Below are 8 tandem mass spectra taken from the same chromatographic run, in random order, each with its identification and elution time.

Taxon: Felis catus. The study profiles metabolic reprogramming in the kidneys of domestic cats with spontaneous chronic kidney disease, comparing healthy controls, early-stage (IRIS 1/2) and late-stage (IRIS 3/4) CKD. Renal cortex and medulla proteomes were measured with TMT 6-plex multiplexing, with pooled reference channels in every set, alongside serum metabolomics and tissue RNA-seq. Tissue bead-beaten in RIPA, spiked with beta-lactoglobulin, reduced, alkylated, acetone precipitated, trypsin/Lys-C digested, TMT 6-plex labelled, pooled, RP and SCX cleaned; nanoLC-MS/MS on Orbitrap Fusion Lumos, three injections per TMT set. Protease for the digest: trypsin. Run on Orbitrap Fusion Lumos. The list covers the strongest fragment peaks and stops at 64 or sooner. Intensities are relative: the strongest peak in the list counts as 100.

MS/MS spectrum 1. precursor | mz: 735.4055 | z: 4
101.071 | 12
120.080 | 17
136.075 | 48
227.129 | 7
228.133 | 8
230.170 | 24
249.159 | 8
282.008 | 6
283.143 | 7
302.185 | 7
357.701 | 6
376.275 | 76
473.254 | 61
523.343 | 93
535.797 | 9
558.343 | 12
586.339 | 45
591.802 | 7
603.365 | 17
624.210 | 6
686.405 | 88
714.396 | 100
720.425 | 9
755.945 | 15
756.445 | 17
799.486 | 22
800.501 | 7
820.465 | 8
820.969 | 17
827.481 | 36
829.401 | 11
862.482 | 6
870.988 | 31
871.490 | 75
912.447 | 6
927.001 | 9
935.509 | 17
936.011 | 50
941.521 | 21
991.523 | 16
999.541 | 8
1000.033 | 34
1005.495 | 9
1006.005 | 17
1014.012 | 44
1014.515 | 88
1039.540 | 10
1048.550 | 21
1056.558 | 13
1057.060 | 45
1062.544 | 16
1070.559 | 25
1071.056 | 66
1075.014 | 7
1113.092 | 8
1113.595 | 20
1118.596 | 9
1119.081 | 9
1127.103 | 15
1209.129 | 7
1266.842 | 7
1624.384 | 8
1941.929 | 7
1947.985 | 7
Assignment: (+229.16)-ENLQLNQETEAIREELLYFK(+229.16)
Confidence: very strong, 99%
Other possibilities: none in contention
Ion assignments: 376.275 y1 | 523.343 y2 | 686.405 y3 | 799.486 y4 | 720.425 y9^2 | 755.945 y10^2 | 820.465 y11^2 | 870.988 y12^2 | 935.509 y13^2 | 999.541 y14^2 | 1056.558 y15^2 | 1113.092 y16^2 | 473.254 b2 | 586.339 b3 | 714.396 b4 | 827.481 b5 | 941.521 b6 | 1014.012 b15^2 | 1070.559 b16^2 | 1127.103 b17^2 | 862.482 y12-17^2 | 927.001 y13-17^2 | 1005.495 b15-17^2 | 558.343 a3 | 228.133 int. NL | 101.071 immonium Q | 120.080 immonium F | 136.075 immonium Y | 230.170 tag ion | 756.445 y10^2+i | 1006.005 b15-17^2+i | 1014.515 b15^2+i | 1113.595 y16^2+i
RT (min): 149.2

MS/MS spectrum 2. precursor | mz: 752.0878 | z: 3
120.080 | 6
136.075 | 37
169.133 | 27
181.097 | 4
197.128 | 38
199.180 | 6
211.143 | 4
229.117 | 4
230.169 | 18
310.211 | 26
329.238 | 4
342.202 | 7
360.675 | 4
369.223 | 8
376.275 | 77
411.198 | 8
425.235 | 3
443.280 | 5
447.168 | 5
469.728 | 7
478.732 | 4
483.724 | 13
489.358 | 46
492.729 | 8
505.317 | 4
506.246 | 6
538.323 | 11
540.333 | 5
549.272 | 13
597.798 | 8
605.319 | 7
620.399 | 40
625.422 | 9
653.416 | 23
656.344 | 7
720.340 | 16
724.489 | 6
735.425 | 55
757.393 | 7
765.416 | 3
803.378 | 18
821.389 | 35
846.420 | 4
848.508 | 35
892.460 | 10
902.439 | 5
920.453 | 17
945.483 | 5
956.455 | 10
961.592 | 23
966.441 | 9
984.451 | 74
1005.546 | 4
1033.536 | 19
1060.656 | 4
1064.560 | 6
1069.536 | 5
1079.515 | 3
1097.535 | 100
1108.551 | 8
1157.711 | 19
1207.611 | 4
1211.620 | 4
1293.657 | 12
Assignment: (+229.16)-EM(+15.99)VDTYLPVILDMIK(+229.16)
Confidence: very strong, 99%
Other possibilities: none in contention
Ion assignments: 376.275 y1 | 489.358 y2 | 620.399 y3 | 735.425 y4 | 848.508 y5 | 961.592 y6 | 1060.656 y7 | 1157.711 y8 | 506.246 b2 | 605.319 b3 | 720.340 b4 | 821.389 b5 | 984.451 b6 | 1097.535 b7 | 1293.657 b9 | 656.344 b4-64 | 757.393 b5-64 | 803.378 b5-18 | 920.453 b6-64 | 966.441 b6-18 | 1033.536 b7-64 | 1079.515 b7-18 | 956.455 a6 | 1069.536 a7 | 169.133 int. PV-28 | 197.128 int. PV | 211.143 int. LP | 229.117 int. LD | 310.211 int. LPV | 342.202 int. ILD | 538.323 int. PVILD | 136.075 immonium Y | 230.169 tag ion
RT (min): 163.9

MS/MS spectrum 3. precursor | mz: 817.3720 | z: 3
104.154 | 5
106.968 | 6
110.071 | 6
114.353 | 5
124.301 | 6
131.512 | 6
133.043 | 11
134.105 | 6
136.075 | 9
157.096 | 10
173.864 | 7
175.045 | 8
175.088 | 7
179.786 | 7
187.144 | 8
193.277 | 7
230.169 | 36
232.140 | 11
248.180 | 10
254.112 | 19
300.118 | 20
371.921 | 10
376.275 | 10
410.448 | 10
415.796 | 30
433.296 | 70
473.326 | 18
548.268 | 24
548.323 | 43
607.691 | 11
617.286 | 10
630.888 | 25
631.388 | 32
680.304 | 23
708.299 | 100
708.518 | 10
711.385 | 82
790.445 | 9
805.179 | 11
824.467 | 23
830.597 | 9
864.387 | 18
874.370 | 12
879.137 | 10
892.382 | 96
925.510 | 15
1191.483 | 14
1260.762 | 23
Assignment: (+229.16)-SC(+57.02)AC(+57.02)PSPSDSSC(+57.02)TLYDGK(+229.16)
Confidence: very strong, 99%
Other possibilities: none in contention
Ion assignments: 376.275 y1 | 433.296 y2 | 548.323 y3 | 711.385 y4 | 824.467 y5 | 925.510 y6 | 548.268 b3 | 708.299 b4 | 892.382 b6 | 1191.483 b9 | 874.370 b6-18 | 680.304 a4 | 864.387 a6 | 300.118 int. PSD | 133.043 immonium C(cam) | 136.075 immonium Y | 230.169 tag ion
RT (min): 56.1

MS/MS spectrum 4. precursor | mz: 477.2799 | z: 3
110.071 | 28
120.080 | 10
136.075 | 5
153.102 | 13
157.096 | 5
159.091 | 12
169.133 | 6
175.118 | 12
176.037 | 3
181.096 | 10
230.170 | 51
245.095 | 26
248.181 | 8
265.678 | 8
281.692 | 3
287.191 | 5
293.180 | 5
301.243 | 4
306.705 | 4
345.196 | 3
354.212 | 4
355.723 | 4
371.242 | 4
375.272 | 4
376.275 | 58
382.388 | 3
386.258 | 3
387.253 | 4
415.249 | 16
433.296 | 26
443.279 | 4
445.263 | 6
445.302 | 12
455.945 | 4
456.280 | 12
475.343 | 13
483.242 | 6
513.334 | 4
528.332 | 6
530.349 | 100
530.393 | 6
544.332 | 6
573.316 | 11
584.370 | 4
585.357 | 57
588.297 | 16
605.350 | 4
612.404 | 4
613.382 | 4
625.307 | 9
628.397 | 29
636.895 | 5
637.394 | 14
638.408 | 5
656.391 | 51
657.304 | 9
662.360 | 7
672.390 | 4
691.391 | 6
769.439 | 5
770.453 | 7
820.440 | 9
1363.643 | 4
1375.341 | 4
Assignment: (+229.16)-GQIGAPM(+15.99)PGK(+229.16)
Confidence: very strong, 99%
Other possibilities: none in contention
Ion assignments: 376.275 y1 | 433.296 y2 | 530.349 y3 | 265.678 y3^2 | 287.191 b1 | 415.249 b2 | 528.332 b3 | 585.357 b4 | 656.391 b5 | 613.382 y4-64 | 387.253 a2 | 628.397 a5 | 455.945 prec-64^3 | 245.095 int. PM(+15.99) | 230.170 tag ion
Likely interfering peptide: (+229.16)-NVTFEHVK(+229.16) (3+), giving 443.279 b2 | 475.343 y2 | 544.332 b3 | 612.404 y3 | 691.391 b4 | 820.440 b5
RT (min): 35.6

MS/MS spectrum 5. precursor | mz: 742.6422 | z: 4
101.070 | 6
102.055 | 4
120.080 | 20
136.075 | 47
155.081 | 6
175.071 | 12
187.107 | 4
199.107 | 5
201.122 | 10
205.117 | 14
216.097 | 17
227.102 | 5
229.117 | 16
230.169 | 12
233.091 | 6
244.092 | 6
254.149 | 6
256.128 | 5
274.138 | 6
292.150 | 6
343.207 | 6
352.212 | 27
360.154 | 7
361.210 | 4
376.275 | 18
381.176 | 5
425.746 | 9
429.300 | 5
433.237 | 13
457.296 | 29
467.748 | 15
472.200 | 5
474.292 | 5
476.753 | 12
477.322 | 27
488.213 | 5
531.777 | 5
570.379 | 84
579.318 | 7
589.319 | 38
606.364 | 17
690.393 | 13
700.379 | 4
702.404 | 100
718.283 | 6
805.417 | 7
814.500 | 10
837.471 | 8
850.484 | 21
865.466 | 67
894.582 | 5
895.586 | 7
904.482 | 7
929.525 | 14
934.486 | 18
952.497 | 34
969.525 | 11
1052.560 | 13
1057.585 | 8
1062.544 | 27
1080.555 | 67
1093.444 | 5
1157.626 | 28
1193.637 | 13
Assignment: (+229.16)-NIIPFDQM(+15.99)TIEDLNEVFPETK(+229.16)
Confidence: very strong, 99%
Other possibilities: none in contention
Ion assignments: 376.275 y1 | 477.322 y2 | 606.364 y3 | 352.212 y4^2 | 850.484 y5 | 425.746 y5^2 | 457.296 b2 | 570.379 b3 | 814.500 b5 | 929.525 b6 | 1057.585 b7 | 343.207 y4-18^2 | 429.300 a2 | 360.154 int. PFD | 472.200 int. EDLN | 488.213 int. PFDQ | 101.070 immonium Q | 102.055 immonium E | 120.080 immonium F | 230.169 tag ion
RT (min): 157.1

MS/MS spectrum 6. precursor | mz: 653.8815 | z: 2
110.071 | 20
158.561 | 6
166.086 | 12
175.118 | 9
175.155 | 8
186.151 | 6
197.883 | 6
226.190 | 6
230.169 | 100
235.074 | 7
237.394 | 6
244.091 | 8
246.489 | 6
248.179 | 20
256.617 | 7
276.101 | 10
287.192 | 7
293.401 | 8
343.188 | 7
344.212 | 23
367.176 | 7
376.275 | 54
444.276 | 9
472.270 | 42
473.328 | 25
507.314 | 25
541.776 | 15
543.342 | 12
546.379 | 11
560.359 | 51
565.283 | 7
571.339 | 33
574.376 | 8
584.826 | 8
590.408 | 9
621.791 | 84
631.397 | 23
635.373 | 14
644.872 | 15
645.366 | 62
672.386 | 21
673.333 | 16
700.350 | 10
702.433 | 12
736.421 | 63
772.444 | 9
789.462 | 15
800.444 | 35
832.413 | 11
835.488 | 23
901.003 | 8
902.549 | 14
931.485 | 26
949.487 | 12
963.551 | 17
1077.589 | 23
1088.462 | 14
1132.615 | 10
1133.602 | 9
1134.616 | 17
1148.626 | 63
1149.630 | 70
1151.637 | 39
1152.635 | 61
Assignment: (+229.16)-NQVTQMK(+229.16)
Confidence: very strong, 99%
Other possibilities: none in contention
Ion assignments: 376.275 y1 | 507.314 y2 | 635.373 y3 | 736.421 y4 | 835.488 y5 | 963.551 y6 | 344.212 b1 | 472.270 b2 | 571.339 b3 | 672.386 b4 | 800.444 b5 | 931.485 b6 | 444.276 a2 | 543.342 a3 | 772.444 a5 | 644.872 prec-18^2 | 645.366 prec-17^2 | 230.169 tag ion
RT (min): 28.1

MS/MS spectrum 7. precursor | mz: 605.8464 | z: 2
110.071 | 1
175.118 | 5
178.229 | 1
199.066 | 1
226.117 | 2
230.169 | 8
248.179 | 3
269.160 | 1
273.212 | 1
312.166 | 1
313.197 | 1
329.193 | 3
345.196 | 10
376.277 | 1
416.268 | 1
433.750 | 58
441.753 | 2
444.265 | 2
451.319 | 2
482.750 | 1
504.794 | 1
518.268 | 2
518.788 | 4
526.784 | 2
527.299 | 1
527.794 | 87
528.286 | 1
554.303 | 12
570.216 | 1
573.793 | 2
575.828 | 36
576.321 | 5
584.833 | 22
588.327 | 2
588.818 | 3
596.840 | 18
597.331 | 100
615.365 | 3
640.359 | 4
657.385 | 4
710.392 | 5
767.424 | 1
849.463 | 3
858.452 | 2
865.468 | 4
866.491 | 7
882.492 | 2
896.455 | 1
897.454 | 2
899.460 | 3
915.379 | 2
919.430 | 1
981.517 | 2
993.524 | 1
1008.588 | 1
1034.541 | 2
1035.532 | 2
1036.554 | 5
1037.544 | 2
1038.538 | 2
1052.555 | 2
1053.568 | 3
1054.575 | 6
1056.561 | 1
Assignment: (+229.16)-DVGRPQPGR
Confidence: very strong, 99%
Other possibilities: none in contention
Ion assignments: 175.118 y1 | 329.193 y3 | 554.303 y5 | 767.424 y7 | 866.491 y8 | 433.750 y8^2 | 345.196 b1 | 444.265 b2 | 657.385 b4 | 882.492 b6 | 441.753 b6^2 | 518.788 b8^2 | 312.166 y3-17 | 849.463 y8-17 | 640.359 b4-17 | 865.468 b6-17 | 416.268 a2 | 596.840 prec-18^2 | 597.331 prec-17^2 | 226.117 int. PQ | 313.197 int. VGR | 230.169 tag ion
RT (min): 17.7

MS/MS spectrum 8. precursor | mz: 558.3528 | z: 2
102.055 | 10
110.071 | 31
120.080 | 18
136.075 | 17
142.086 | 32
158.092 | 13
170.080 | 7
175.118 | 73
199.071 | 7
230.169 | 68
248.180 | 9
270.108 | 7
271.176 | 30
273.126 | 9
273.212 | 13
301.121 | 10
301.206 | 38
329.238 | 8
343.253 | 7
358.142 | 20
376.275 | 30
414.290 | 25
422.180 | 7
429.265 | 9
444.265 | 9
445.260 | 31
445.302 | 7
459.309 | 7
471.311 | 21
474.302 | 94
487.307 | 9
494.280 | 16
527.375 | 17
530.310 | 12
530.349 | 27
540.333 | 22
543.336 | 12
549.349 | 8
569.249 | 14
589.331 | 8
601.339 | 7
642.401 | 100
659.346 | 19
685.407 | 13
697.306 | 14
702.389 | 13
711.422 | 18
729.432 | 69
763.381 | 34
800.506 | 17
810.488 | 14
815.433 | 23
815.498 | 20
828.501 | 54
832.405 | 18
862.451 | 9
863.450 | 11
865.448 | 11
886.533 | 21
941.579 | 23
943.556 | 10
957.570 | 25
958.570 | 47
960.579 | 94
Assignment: (+229.16)-ALIDSVLR
Confidence: very strong, 99%
Other possibilities: none in contention
Ion assignments: 175.118 y1 | 474.302 y4 | 589.331 y5 | 815.498 y7 | 301.206 b1 | 414.290 b2 | 527.375 b3 | 642.401 b4 | 729.432 b5 | 828.501 b6 | 941.579 b7 | 158.092 y1-17 | 271.176 y2-17 | 711.422 b5-18 | 810.488 b6-18 | 273.212 a1 | 800.506 a6 | 549.349 prec-18^2 | 230.169 tag ion
RT (min): 116.9